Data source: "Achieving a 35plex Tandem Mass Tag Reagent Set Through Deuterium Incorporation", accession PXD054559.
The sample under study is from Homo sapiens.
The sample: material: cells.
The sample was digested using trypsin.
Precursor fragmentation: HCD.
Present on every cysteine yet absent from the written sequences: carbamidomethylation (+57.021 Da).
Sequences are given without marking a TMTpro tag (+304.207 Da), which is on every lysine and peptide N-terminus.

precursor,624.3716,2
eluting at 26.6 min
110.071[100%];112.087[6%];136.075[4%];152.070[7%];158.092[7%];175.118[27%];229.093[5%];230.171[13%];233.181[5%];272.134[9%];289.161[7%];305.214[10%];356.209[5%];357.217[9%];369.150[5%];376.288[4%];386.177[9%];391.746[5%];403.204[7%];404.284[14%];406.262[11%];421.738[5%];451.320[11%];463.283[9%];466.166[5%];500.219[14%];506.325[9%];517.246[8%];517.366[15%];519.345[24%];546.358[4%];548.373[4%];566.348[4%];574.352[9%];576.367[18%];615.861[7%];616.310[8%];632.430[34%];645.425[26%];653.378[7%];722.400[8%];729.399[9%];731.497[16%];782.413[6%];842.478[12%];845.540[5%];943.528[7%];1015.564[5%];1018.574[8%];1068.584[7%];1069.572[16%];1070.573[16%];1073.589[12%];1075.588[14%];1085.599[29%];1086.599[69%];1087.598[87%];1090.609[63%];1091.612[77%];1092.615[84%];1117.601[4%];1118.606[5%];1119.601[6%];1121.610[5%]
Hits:
* TLLVNNNR: confident
Modified residues: only the fixed ones | Monoisotopic mass: 1246.7318 Da | Mass error: -2.5 ppm | Share of listed intensity explained: 22% | Bonds covered: 7 of 7 | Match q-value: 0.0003 | Species: Homo sapiens | Observed mass: 1246.729 Da | Order taken from the database: none
Annotated peaks:
- y1, 175.118
- y2, 289.161
- y3, 403.204
- y4, 517.246
- y5, 616.310
- y6, 729.399
- y7, 842.478
- b1, 406.262
- b2, 519.345
- b3, 632.430
- b4, 731.497
- b5, 845.540
- y1-NH3, 158.092
- y2-NH3, 272.134
- y3-NH3, 386.177
- y4-NH3, 500.219
- p-NH3++, 615.861
- R-NH3 immonium, 112.087
- whole tag, 305.214